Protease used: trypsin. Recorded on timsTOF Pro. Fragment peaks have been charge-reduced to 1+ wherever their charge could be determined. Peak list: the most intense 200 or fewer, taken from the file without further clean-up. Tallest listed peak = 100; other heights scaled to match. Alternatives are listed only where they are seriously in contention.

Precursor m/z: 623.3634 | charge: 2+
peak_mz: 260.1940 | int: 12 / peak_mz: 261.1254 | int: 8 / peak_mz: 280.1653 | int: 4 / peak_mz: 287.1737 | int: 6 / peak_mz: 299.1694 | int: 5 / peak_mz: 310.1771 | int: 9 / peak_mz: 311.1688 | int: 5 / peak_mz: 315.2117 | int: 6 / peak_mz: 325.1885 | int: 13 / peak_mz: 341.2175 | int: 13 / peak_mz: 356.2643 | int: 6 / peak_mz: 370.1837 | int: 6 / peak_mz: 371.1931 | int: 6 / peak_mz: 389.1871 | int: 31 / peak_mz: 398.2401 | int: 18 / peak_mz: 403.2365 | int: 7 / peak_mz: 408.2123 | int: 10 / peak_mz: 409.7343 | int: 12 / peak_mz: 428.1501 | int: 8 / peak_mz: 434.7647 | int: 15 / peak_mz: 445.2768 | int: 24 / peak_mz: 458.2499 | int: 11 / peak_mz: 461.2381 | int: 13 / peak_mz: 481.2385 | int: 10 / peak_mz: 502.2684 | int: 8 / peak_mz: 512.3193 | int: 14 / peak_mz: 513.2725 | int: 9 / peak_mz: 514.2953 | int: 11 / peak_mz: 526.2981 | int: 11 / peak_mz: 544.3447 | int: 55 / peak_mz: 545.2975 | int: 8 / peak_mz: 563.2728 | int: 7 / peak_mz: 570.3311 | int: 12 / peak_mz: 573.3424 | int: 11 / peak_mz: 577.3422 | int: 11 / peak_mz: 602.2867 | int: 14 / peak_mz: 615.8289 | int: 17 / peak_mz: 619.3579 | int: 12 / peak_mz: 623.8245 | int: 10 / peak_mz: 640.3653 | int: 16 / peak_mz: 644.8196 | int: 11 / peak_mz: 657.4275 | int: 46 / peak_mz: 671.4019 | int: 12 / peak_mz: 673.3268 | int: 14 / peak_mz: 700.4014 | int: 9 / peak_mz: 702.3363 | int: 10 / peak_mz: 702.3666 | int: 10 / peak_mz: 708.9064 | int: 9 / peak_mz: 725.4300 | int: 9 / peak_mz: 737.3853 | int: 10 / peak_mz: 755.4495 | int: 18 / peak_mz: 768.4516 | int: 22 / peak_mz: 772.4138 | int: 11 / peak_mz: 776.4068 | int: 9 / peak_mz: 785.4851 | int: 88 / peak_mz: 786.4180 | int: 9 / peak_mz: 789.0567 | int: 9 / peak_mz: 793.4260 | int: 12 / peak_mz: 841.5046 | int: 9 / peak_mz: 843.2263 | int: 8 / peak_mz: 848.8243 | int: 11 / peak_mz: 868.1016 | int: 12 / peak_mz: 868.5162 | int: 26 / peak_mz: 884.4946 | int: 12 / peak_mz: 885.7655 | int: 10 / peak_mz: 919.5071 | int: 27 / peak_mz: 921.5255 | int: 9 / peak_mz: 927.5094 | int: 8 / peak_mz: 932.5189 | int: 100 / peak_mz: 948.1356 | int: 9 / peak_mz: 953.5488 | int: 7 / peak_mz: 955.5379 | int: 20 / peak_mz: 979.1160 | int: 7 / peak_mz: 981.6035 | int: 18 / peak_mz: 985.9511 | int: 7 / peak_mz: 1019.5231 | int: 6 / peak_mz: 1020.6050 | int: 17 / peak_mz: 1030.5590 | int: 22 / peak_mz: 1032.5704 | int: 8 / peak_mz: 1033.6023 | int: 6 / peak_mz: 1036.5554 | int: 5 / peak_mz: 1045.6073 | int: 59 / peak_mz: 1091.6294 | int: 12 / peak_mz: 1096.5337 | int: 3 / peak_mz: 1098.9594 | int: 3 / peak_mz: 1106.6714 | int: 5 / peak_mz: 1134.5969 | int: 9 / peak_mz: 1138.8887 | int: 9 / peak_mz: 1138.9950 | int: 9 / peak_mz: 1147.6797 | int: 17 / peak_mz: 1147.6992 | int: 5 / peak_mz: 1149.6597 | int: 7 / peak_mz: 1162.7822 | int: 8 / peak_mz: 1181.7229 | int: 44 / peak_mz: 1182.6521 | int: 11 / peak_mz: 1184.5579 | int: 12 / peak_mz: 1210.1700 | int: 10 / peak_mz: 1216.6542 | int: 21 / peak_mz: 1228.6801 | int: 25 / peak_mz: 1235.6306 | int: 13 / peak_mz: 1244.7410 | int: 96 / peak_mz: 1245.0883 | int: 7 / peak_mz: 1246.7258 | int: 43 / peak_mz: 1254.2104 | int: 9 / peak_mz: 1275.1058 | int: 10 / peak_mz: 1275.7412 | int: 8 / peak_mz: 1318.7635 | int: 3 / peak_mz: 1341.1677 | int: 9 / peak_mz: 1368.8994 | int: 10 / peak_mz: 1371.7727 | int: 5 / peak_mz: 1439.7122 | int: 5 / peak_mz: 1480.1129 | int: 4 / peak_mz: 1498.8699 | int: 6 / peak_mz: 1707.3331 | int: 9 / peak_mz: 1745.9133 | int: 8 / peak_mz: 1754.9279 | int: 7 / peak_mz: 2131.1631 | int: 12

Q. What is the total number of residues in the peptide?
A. Residues: 11.

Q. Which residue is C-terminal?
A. Lysine, written K.

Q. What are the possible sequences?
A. SIIM[+15.9949]QIVNALK (99%)

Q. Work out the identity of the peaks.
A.
y2: 260.19
y4: 445.28
y5: 544.34
y6: 657.43
y7: 785.49
y8: 932.52
y9: 1045.61
b4: 461.24
y7-17: 768.45
y8-64: 868.52
y8-17^2: 458.25
y9-64: 981.60
int(NAL): 299.17
int(QIV): 341.22
int(IM[+15.9949]Q): 389.19
int(IVNA): 398.24
int(IIM[+15.9949]Q): 502.27